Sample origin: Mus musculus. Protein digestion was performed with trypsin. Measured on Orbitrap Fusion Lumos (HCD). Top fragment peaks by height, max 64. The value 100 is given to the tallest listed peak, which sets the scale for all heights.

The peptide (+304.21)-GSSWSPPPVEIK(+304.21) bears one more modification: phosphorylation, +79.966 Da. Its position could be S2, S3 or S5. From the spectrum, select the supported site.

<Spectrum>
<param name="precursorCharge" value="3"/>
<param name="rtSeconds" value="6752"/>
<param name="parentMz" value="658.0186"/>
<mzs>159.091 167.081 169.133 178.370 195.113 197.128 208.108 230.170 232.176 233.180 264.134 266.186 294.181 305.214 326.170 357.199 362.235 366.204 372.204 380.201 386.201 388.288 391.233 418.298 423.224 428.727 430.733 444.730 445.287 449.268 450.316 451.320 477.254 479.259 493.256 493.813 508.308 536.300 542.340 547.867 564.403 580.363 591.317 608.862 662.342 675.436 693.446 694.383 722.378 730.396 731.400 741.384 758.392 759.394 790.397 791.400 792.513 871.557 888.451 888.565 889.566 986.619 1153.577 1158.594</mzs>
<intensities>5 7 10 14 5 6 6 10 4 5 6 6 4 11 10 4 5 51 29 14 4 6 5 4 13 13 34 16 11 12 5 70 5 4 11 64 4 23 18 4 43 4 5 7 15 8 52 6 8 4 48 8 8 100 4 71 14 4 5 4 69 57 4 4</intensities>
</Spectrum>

Agreement with b3 at 536.300 and b4 at 722.378 is found for S5 but not for S3. S5, not S2, is consistent with b2 at 449.268, b3 at 536.300 and b4 at 722.378. Site = S5; peptide = (+304.21)-GSSWS(+79.97)PPPVEIK(+304.21).

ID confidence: secure
Ions assigned:
| m/z | ion |
|---|---|
| 159.09 | immonium W |
| 169.13 | PV-CO internal |
| 195.11 | PP internal |
| 197.13 | PV internal |
| 294.18 | PPV internal |
| 305.21 | cleaved tag |
| 326.17 | PVE internal |
| 362.24 | b1 |
| 391.23 | PPPV internal |
| 423.22 | PPVE internal |
| 445.29 | y5++ |
| 449.27 | b2 |
| 451.32 | y1 |
| 493.81 | y6++ |
| 508.31 | a3 |
| 536.30 | b3 |
| 542.34 | y7++ |
| 564.40 | y2 |
| 675.44 | y3-H2O |
| 693.45 | y3 |
| 694.38 | a4 |
| 722.38 | b4 |
| 791.40 | b5-H3PO4 |
| 792.51 | y4 |
| 871.56 | y5-H2O |
| 888.45 | b6-H3PO4 |
| 889.57 | y5 |
| 986.62 | y6 |